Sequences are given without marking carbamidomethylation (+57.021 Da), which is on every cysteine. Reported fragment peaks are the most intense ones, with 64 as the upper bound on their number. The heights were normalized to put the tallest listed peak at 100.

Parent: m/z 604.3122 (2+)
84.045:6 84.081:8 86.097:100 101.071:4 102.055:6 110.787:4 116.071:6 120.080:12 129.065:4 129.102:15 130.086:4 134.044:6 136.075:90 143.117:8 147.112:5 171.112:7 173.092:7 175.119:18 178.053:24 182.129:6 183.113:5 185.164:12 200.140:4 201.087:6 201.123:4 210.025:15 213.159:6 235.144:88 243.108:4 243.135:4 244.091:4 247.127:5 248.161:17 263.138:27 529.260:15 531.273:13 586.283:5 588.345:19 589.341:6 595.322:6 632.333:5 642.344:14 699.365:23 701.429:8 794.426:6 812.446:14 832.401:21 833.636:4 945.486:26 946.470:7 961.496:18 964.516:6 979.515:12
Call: YVLGKDDLGLD - 0.85
Precursor mass error: -2.8 ppm; Explained intensity: 55%; Bond coverage: 4 of 10; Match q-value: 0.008; Organism: Amycolatopsis mediterranei; Measured neutral mass: 1206.610 Da
Matched peaks: 86.097: immonium L/I | 136.075: immonium Y | 235.144: a2 | 263.138: b2 | 945.486: y9 | 832.401: y8 | 961.496: b9 | 185.164: internal-VL-CO | 143.117: internal-LG-CO | 84.081: immonium K-NH3 | 171.112: internal-LG | 213.159: internal-VL | 134.044: y1 | 247.127: y2

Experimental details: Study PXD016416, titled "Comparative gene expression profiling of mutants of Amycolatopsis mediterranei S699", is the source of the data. Sample: Amycolatopsis mediterranei S699. Recorded for this sample: material: cells. Digestion was done with trypsin. Spectra were acquired on Q Exactive.